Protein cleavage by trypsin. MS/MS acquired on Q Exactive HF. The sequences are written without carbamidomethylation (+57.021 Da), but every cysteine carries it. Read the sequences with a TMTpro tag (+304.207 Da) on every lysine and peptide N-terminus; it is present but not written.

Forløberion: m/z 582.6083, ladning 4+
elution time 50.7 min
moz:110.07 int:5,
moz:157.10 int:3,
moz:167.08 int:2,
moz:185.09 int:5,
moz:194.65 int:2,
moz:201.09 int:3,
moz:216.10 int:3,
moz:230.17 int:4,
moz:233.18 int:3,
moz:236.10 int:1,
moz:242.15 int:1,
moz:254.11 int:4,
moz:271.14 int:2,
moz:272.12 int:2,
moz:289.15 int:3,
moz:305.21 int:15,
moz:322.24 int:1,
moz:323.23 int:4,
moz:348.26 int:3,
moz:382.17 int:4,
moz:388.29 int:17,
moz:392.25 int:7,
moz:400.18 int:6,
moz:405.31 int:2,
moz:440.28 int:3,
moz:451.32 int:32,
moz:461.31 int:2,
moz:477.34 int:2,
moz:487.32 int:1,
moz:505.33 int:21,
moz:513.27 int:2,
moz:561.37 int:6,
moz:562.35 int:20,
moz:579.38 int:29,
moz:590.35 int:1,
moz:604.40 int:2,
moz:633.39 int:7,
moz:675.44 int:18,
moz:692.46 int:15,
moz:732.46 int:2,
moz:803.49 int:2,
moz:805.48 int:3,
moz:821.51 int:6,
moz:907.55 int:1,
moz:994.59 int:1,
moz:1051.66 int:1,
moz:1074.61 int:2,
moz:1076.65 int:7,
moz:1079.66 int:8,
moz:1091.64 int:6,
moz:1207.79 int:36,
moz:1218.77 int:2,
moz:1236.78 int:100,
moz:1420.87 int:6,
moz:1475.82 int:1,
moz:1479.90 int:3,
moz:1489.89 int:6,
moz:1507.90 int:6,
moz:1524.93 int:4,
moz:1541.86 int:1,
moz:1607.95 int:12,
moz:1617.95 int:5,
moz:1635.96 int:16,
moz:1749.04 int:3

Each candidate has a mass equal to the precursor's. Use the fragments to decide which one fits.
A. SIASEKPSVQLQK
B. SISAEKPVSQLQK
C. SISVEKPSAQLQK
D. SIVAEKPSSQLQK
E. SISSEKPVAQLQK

Candidate D, SIVAEKPSSQLQK. Matched b and y ions by option: 8 for A, 10 for B, 8 for C, 15 for D and 8 for E.

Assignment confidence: 0.99
Fragment matches: y1 +K (451.32), y2 +Q (579.38), y3 +L (692.46), y5 +SQ (907.55), y6 +S (994.59), y7 +P (1091.64), b1 +S (392.25), b2 +I (505.33), b3 +V (604.40), b4 +A (675.44), b6 +EK (1236.78), b8 +PS (1420.87), b9 +S (1507.90), b10 +Q (1635.96), b11 +L (1749.04), y2-H2O (561.37), y2-NH3 (562.35), y4-NH3 (803.49), y7-NH3 (1074.61), b2-H2O (487.32), b6-H2O (1218.77), b9-H2O (1489.89), b10-H2O (1617.95), a2 (477.34), a9 (1479.90), a10 (1607.95), int PS-CO (157.10), int PS-H2O (167.08), int PS (185.09), int AE (201.09), int SQ (216.10), int QL (242.15), int PSS-H2O (254.11), int PSS (272.12), int PSSQ (400.18), int PSSQL (513.27), int AEK (633.39), int VAEK (732.46), intact tag (305.21)